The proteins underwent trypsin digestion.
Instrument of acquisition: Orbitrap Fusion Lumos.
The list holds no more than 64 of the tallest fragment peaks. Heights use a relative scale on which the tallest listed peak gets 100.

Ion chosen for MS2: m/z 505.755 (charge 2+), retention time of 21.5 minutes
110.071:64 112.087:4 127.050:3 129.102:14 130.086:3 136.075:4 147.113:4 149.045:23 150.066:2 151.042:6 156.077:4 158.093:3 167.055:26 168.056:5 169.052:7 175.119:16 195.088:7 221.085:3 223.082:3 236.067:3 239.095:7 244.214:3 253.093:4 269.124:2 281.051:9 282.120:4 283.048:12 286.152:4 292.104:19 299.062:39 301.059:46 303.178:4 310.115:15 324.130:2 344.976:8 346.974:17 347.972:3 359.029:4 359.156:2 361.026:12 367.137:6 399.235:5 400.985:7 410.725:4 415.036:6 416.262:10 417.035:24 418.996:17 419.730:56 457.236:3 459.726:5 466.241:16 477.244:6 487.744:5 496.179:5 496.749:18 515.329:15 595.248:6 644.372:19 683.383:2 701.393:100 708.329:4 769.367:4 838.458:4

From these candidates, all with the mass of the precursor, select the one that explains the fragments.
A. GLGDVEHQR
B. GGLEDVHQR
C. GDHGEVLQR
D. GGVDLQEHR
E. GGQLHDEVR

Which one? C, GDHGEVLQR. For the b and y ions, the match counts are 4 for A, 4 for B, 14 for C, 2 for D and 2 for E.

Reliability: very strong
Annotated peaks: 701.39: y6+; 110.07: imm H; 419.73: y7++; 292.10: b3-H2O+; 644.37: y5+; 496.75: p-H2O++; 175.12: y1+; 310.12: b3+; 515.33: y4+; 416.26: y3+; 195.09: internal HG; 367.14: b4+; 477.24: y8++; 595.25: b6+; 496.18: b5+; 399.24: y3-NH3+; 282.12: a3+; 303.18: y2+; 112.09: imm R-NH3; 838.46: y7+; 253.09: internal DH; 410.73: y7-H2O++; 708.33: b7+; 286.15: y2-NH3+; 158.09: y1-NH3+; 324.13: internal HGE; 683.38: y6-H2O+